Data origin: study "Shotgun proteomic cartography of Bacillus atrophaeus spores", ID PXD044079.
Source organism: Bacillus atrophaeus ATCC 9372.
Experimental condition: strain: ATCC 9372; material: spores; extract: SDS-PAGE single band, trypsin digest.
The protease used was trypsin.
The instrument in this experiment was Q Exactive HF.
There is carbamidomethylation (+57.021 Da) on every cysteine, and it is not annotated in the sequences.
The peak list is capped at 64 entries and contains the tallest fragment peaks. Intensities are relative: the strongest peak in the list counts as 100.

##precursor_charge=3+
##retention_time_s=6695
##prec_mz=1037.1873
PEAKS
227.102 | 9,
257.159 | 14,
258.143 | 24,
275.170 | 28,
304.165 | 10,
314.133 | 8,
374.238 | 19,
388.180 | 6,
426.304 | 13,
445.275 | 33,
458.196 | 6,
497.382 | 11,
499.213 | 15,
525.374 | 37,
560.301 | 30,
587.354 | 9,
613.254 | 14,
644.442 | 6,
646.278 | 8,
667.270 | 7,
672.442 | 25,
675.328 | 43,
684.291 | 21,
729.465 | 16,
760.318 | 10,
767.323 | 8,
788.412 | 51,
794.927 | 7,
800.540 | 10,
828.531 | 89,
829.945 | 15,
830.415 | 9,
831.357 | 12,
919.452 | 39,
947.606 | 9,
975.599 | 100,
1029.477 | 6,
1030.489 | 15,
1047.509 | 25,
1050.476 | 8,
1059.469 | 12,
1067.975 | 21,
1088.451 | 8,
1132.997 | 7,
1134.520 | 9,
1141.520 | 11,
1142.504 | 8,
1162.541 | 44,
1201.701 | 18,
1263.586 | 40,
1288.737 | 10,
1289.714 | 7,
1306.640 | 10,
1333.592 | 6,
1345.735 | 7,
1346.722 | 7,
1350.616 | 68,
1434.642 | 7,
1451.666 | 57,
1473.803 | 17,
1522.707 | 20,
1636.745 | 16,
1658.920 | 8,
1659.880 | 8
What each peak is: 275.170 (y2 +QK), 374.238 (y3 +V), 445.275 (y4 +A), 560.301 (y5 +D), 675.328 (y6 +D), 788.412 (y7 +L), 919.452 (y8 +M), 1047.509 (y9 +Q), 1162.541 (y10 +D), 1263.586 (y11 +T), 1350.616 (y12 +S), 1451.666 (y13 +T), 1522.707 (y14 +A), 1636.745 (y15 +N), 1067.975 (y20++), 1141.520 (y21++ +F), 426.304 (b4), 525.374 (b5 +V), 672.442 (b6 +F), 729.465 (b7 +G), 828.531 (b8 +V), 975.599 (b9 +F), 1201.701 (b11 +PE), 1288.737 (b12 +S), 1345.735 (b13 +G), 1473.803 (b14 +Q), 829.945 (b16++ +NA), 257.159 (y2-H2O), 258.143 (y2-NH3), 1030.489 (y9-NH3), 1333.592 (y12-NH3), 1434.642 (y13-NH3), 1059.469 (y20-NH3++), 1132.997 (y21-NH3++), 497.382 (a5), 800.540 (a8), 947.606 (a9), 227.102 (int PE), 304.165 (int VFG), 314.133 (int PES), 499.213 (int PESGQ), 613.254 (int PESGQN)
Leading candidate: KLALVFGVFPESGQNATSTDQMLDDAVQK (almost certain)
Chemical formula: C136H217N35O46S
Monoisotopic mass: 3108.5438 Da
Cleavages seen: 23 of 28
Protein match: Pyruvate kinase (BATR1942_12375, A0ABM5M011)
Residues: 410-438
Organism: Bacillus atrophaeus
Neutral mass: 3108.540 Da